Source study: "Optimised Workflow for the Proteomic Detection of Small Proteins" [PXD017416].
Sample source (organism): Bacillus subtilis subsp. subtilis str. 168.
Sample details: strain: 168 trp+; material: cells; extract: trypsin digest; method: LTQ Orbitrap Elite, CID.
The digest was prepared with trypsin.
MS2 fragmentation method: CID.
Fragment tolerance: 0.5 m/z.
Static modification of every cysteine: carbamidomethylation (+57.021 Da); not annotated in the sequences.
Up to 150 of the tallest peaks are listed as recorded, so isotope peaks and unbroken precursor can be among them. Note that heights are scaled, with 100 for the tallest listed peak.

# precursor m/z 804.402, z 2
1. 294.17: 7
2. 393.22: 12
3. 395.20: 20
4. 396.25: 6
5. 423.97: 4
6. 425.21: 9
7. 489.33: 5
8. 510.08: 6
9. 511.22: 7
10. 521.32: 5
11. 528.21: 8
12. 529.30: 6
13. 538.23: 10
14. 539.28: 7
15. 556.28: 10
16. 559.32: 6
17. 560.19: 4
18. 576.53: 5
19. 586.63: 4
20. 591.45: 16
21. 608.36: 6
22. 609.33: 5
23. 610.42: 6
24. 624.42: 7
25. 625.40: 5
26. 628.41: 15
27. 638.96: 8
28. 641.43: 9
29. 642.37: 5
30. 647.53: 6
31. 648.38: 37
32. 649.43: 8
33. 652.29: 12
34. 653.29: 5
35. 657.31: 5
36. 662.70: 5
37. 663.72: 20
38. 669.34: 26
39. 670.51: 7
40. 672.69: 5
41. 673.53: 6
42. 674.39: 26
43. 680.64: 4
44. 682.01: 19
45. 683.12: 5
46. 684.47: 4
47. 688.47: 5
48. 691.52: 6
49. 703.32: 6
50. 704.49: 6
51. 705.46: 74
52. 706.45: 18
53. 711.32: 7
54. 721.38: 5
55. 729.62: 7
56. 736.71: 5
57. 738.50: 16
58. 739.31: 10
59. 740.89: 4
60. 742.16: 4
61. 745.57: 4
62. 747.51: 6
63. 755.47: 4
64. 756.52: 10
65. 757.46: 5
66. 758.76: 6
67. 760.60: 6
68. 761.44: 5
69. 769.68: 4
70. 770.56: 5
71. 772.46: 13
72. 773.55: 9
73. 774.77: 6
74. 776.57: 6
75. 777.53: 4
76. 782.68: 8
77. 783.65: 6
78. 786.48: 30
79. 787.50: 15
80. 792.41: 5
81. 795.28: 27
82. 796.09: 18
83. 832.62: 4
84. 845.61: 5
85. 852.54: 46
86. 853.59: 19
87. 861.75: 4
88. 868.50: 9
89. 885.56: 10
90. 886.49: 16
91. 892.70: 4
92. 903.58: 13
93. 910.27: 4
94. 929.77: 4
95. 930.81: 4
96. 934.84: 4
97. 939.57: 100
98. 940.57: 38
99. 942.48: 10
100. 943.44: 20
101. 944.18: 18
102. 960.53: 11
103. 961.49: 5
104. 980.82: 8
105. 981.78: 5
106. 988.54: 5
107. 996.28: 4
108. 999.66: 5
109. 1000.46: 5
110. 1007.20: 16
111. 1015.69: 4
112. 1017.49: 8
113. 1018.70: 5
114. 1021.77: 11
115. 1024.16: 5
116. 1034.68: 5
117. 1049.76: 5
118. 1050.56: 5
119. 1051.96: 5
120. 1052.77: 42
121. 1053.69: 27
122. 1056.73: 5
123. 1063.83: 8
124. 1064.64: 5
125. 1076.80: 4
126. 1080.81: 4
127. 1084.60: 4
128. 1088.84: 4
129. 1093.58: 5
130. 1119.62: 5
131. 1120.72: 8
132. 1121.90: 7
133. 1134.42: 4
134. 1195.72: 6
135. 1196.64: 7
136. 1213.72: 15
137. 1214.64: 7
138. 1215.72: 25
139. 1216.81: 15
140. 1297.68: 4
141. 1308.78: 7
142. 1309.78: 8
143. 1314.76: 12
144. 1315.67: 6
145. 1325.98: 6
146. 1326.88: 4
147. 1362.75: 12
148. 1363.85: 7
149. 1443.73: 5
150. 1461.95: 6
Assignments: y2 294.17, b3 393.22, y3 395.20, y3 iso1 396.25, a4 528.21, b4-18 538.23, b4 556.28, y5 591.45, a5 641.43, y6 648.38, y6 iso1 649.43, b5-17 652.29, b5-17 iso1 653.29, b5 669.34, b5 iso1 670.51, y12^2+ 682.01, y7-17 688.47, y7 705.46, y7 iso1 706.45, b6 756.52, b6 iso1 757.46, p-18^2+ 795.28, y8 852.54, y8 iso1 853.59, b7-18 885.56, b7-17 886.49, b7 903.58, y9 939.57, y9 iso1 940.57, b8-18 942.48, b8-17 943.44, b8 960.53, b8 iso1 961.49, b9-17 1000.46, b9 1017.49, y10-18 1034.68, y10 1052.77, y10 iso1 1053.69, b11-18 1195.72, b11-17 1196.64, b11 1213.72, b11 iso1 1214.64, y11 1215.72, y11 iso1 1216.81, b12-17 1297.68, b12 1314.76, b12 iso1 1315.67, y12 1362.75, y12 iso1 1363.85, b13-18 1443.73
Possible sequences:
1. MNFYLSFGGPVTFK, 99%
PTMs: none | Monoisotopic mass: 1606.7854 Da | Matched intensity: 55% | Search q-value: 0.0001 | Source protein: Uncharacterized metal-dependent hydrolase YabD (yabD, P37545) | Position in protein: 168-181 | Taxon: Bacillus subtilis | Measured neutral mass: 1606.789 Da | Order not fixed by the main ion series: M1-N2, P10-V11, F13-K14